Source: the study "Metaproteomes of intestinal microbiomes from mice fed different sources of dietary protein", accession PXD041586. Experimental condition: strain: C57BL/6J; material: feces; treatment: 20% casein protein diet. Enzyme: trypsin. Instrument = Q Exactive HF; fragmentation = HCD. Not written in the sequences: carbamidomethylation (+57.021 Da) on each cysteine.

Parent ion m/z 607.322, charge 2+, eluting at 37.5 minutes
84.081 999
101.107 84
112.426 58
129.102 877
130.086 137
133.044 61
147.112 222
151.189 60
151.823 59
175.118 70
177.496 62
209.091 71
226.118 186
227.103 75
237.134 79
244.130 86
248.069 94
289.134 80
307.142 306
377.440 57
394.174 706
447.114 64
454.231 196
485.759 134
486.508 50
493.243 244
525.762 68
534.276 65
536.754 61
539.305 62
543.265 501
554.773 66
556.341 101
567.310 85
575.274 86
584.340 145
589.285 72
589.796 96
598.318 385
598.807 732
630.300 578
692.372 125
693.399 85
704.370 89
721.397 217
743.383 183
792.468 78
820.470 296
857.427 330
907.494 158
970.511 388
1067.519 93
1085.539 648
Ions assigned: 84.081: immonium K-NH3 | 101.107: a1 | 129.102: y1-H2O | 130.086: y1-NH3 | 133.044: immonium C(cam) | 147.112: y1 | 226.118: b2-H2O | 227.103: b2-NH3 | 237.134: internal HV | 244.130: b2 | 248.069: internal SC | 289.134: y2-H2O | 307.142: y2 | 394.174: y3 | 454.231: b4-NH3 | 485.759: y8²⁺ | 493.243: y4 | 543.265: y9²⁺ | 556.341: a5 | 567.310: b5-NH3 | 584.340: b5 | 598.318: prec-H2O²⁺ | 598.807: prec-NH3²⁺ | 630.300: y5 | 693.399: a6 | 704.370: b6-NH3 | 721.397: b6 | 743.383: y6 | 792.468: a7 | 820.470: b7 | 857.427: y7 | 907.494: b8 | 970.511: y8 | 1067.519: b9 | 1085.539: y9
What it could be:
  KDLNIHVSCK (confidence 0.99)
PTMs: only the fixed ones
Molecular formula: C51H88N16O16S
Cleavages seen: 9 of 9
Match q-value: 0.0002
Neutral mass: 1212.629 Da